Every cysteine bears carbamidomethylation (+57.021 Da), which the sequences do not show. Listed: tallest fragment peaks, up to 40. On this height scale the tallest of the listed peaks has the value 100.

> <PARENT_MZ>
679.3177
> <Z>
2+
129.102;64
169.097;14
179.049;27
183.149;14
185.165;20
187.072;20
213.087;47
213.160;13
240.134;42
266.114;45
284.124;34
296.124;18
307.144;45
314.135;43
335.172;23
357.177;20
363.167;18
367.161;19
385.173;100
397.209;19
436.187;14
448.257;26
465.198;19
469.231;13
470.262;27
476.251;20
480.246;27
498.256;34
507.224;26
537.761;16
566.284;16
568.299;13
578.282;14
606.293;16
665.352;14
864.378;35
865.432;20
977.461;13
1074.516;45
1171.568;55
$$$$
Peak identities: y1+ = 179.049 | b2+ = 187.072 | b3-H2O+ = 266.114 | b3+ = 284.124 | y2+ = 307.144 | b4-H2O+ = 363.167 | y3+ = 436.187 | int PIEE = 469.231 | b5-H2O+ = 476.251 | y4+ = 507.224 | y9++ = 537.761 | int PPIEE = 566.284 | int PIEEV = 568.299 | y5+ = 606.293 | int PPIEEV = 665.352 | y7+ = 864.378 | y8+ = 977.461 | y9+ = 1074.516 | y10+ = 1171.568
Candidates, best first: {"EGPPIEEVAEKC": "high"}
Chemical formula: C57H92N14O22S | Precursor mass error: -1.7 ppm | Matched intensity: 44% | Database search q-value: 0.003 | Protein's organism: Caenorhabditis elegans | Neutral mass: 1356.621 Da

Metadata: The sample material stems from Caenorhabditis elegans. Recorded for this sample: strain: syp-4::ha(ie29); gfp::cosa-1(meIs8); genotype: HA-tagged SYP-4, GFP-tagged COSA-1; material: meiotic nuclei from germline; time: young adult (48 hours after L1); medium: peptone-enriched nematode growth medium with E. coli OP50; treatment: bait: anti-HA antibody (SYP-4::HA); extract: anti-HA immunoprecipitation, in-gel digestion. Digestion enzyme: chymotrypsin.